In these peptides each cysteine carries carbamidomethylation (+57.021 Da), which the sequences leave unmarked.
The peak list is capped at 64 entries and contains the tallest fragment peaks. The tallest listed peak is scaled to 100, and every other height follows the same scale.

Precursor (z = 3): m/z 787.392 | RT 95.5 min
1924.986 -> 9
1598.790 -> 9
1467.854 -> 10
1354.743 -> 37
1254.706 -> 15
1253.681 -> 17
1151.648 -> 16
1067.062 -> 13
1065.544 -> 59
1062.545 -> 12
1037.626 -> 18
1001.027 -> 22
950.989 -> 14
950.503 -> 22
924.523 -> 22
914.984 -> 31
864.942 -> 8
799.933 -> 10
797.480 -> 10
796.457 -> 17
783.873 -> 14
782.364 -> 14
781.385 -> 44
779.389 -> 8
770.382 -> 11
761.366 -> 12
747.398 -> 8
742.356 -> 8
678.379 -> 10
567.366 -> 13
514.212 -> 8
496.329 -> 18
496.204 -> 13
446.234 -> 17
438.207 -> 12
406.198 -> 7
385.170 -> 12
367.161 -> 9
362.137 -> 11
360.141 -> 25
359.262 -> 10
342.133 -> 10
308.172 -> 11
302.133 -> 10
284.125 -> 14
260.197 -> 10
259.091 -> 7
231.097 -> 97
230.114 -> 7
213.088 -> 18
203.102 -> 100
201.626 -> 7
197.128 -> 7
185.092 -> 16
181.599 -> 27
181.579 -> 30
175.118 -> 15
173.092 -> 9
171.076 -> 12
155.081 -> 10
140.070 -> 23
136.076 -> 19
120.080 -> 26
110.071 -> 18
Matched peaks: 203.102 = a2; 231.097 = b2; 1065.544 = y19 2+; 781.385 = prec-H2O 3+; 1354.743 = y12; 914.984 = y16 2+; 360.141 = b3; 1001.027 = y18 2+; 950.503 = y17 2+; 924.523 = y8; 110.071 = imm H; 213.088 = b2-H2O; 1037.626 = y9; 496.329 = y4; 796.457 = y7; 1253.681 = y11; 284.125 = ETA-H2O internal; 567.366 = y5; 308.172 = AHV internal; 362.137 = TEM internal; 260.197 = y2; 799.933 = y14 2+; 302.133 = ETA internal; 359.262 = y3; 155.081 = TA-H2O internal; 342.133 = b3-H2O; 173.092 = TA internal; 514.212 = b5-H2O; 230.114 = QT internal; 259.091 = EE internal
Possible identities:
1) TEETATEMLTSELQTQAHVIK | 0.99
Mods: none; Molecular formula: C99H166N26O38S; Matched intensity: 61%

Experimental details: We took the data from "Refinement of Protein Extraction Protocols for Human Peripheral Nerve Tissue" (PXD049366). Derived from Homo sapiens. Sample details: material: sural nerve tissue, fresh frozen; extract: 8 M urea, Bioruptor sonication. The peptides come from proteins digested with trypsin. Instrument used: Orbitrap Eclipse. Fragmentation used: HCD.